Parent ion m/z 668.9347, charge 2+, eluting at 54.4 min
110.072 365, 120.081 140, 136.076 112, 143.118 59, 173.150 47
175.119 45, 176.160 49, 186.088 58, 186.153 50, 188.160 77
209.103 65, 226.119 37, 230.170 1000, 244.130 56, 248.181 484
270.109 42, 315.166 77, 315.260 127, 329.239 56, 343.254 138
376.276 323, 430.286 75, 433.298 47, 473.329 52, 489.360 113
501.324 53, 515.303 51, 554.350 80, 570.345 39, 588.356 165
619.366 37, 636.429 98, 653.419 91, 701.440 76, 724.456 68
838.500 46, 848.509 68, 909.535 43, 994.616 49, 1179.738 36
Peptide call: (tmt)-ISASIFLK(tmt)
Confidence: confident
PTMs: a TMT 6/10/11-plex tag on the N-terminus and a TMT 6/10/11-plex tag on K8 | Chemical formula: C58[13C]8H111N11[15N]2O15 | Precursor error: +1.3 ppm | Explained intensity: 54% | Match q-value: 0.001 | Protein match: Importin-7, putative (PF3D7_0706000, C0H4L1) | Organism: Plasmodium falciparum
Labelled peaks:
120.08 immonium F
230.17 whole tag
315.26 a1
343.25 b1
376.28 y1
430.29 b2
473.33 a3
489.36 y2
501.32 b3
570.35 b4-H2O
588.36 b4
636.43 y3
701.44 b5
848.51 b6
994.62 y7

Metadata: Sample from Plasmodium falciparum. Live parasite cells treated with SC83288 dose series or DMSO, heat challenged, soluble proteins digested, TMT labelled (DMSO TMT131, highest dose TMT126), pooled, high-pH reversed-phase fractionated into 20 fractions, analysed on Q Exactive. The sample: run type: fraction series; material: live cells; treatment: SC83288 dose series and vehicle (DMSO); thermal challenge temperature: 37 °C; TMT channels: 10-point SC83288 concentration range and DMSO; fraction: 8. Proteolytic enzyme: trypsin. Mass spectrometer: Q Exactive. Fragmentation method: HCD.